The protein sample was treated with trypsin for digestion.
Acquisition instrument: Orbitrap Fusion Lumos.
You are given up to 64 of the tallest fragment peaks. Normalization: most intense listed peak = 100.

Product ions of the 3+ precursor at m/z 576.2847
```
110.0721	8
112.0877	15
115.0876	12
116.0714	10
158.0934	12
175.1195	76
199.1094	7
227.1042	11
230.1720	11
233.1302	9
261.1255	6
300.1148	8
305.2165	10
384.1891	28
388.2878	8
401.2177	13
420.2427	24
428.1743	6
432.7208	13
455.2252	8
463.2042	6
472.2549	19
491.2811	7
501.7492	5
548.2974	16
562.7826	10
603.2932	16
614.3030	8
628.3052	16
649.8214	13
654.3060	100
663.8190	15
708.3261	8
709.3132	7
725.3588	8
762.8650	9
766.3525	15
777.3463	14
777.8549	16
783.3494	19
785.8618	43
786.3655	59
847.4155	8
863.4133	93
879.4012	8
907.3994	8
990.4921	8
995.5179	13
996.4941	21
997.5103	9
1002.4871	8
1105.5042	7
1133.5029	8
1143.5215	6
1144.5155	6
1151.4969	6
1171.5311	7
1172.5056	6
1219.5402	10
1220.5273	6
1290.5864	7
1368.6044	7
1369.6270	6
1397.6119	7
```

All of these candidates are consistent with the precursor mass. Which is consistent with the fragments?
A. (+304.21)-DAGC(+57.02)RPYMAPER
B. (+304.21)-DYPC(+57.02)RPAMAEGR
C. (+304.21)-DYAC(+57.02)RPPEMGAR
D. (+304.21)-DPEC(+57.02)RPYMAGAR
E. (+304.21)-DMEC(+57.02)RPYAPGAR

Option A. Matched b and y ions: 15 for A, 5 for B, 4 for C, 3 for D and 3 for E.

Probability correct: 0.99
What each peak is: immonium R-NH3 112.0877; y1-NH3+ 158.0934; y1+ 175.1195; PE-CO internal 199.1094; PE internal 227.1042; PY-CO internal 233.1302; PY internal 261.1255; cleaved tag 305.2165; y3-NH3+ 384.1891; y3+ 401.2177; b1+ 420.2427; b5++ 432.7208; y4-NH3+ 455.2252; PYMA internal 463.2042; y4+ 472.2549; b2+ 491.2811; y8-NH3++ 501.7492; b3+ 548.2974; b7++ 562.7826; y5+ 603.2932; b8++ 628.3052; y11++ 654.3060; b9++ 663.8190; b4+ 708.3261; y6+ 766.3525; b5-NH3+ 847.4155; y7+ 863.4133; y8-NH3+ 1002.4871; y10-NH3+ 1219.5402; y11-NH3+ 1290.5864